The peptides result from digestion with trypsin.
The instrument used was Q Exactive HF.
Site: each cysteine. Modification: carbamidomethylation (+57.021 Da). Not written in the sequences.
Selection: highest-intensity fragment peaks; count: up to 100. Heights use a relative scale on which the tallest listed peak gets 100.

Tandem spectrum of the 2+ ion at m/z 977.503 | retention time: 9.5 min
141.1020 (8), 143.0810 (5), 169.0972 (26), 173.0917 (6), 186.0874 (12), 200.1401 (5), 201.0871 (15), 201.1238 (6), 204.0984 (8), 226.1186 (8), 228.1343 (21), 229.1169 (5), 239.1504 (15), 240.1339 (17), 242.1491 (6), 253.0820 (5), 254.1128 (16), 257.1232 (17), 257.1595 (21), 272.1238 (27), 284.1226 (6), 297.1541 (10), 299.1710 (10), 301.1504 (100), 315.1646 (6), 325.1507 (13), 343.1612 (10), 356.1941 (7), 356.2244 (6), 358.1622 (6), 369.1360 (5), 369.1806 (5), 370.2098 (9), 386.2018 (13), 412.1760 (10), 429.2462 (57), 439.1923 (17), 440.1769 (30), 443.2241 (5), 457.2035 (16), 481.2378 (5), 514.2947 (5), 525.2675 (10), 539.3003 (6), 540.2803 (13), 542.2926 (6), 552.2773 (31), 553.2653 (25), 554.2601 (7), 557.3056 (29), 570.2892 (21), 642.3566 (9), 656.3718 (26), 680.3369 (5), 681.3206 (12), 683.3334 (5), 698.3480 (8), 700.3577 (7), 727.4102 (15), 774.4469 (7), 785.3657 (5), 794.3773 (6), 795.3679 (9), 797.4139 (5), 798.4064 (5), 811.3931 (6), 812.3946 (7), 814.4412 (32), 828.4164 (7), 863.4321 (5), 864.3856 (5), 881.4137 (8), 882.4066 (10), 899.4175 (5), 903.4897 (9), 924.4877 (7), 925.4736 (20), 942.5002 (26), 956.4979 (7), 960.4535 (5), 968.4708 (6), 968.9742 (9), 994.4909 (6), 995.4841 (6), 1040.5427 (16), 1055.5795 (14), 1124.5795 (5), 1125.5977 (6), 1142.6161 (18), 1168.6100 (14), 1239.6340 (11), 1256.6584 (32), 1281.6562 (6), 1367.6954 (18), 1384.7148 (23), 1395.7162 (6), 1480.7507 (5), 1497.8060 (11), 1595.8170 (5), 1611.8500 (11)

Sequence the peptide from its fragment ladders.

For precursor m/z 977.503 and charge 2+: neutral mass 1952.991 Da.

y series | from C-terminus | start H2O + H+ (19.018):
y2 204.0984: +185.0806 = possibly A + N, or G + Q (order not shown)
y3 301.1504: +97.0520 = P
y4 429.2462: +128.0958 = K
y5 557.3056: +128.0594 = Q
y6 656.3718: +99.0662 = V
y7 727.4102: +71.0384 = A
y8 814.4412: +87.0310 = S
y9 942.5002: +128.0590 = Q
y10 1055.5795: +113.0793 = L/I
y11 1142.6161: +87.0366 = S
y12 1256.6584: +114.0423 = N
y13 1384.7148: +128.0564 = Q
y14 1497.8060: +113.0912 = L/I
y15 1611.8500: +114.0440 = N
Step from the last y ion to MH+: 342.15 = an open gap

Beginning at a proton (1.007), read the b ions from the N-terminus:
b2 201.0871: +200.0798 = possibly A + E (order not shown)
b3 272.1238: +71.0367 = A
b4 343.1612: +71.0374 = A
b5 457.2035: +114.0423 = N
b6 570.2892: +113.0857 = L/I
b7 698.3480: +128.0588 = Q
b8 812.3946: +114.0466 = N
b9 899.4175: +87.0229 = S

What the steps support is <200.0798>AANLQNSLQSAVQKP<185.0806>; they leave the rest open. L stands for leucine or isoleucine, which have the same mass.

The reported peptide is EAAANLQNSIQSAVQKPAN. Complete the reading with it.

The gap of 200.0798 is EA, calculated 200.080.
The gap of 185.0806 is AN, calculated 185.080.
Whole peptide: calculated 1952.992 Da, measured 1952.991.

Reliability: 99%
Fragment assignments:
141.1020	int. PA-CO
143.0810	int. AA
169.0972	int. PA
173.0917	a2
186.0874	y2-H2O
200.1401	int. NL-CO
201.0871	b2
201.1238	int. SI
204.0984	y2
228.1343	int. NL
242.1491	int. LQ
254.1128	b3-H2O
257.1232	int. AAN
257.1595	int. QK
272.1238	b3
284.1226	y3-NH3
299.1710	int. ANL
301.1504	y3
315.1646	a4
325.1507	b4-H2O
343.1612	b4
356.1941	int. NLQ
370.2098	int. AANL
386.2018	int. QSAV
429.2462	y4
439.1923	b5-H2O
440.1769	b5-NH3
443.2241	int. LQNS
457.2035	b5
540.2803	y5-NH3
542.2926	a6
552.2773	b6-H2O
553.2653	b6-NH3
557.3056	y5
570.2892	b6
656.3718	y6
680.3369	b7-H2O
681.3206	b7-NH3
698.3480	b7
727.4102	y7
794.3773	b8-H2O
795.3679	b8-NH3
797.4139	y8-NH3
812.3946	b8
814.4412	y8
881.4137	b9-H2O
899.4175	b9
924.4877	y9-H2O
925.4736	y9-NH3
942.5002	y9
994.4909	b10-H2O
995.4841	b10-NH3
1055.5795	y10
1125.5977	y11-NH3
1142.6161	y11
1239.6340	y12-NH3
1256.6584	y12
1367.6954	y13-NH3
1384.7148	y13
1497.8060	y14
1611.8500	y15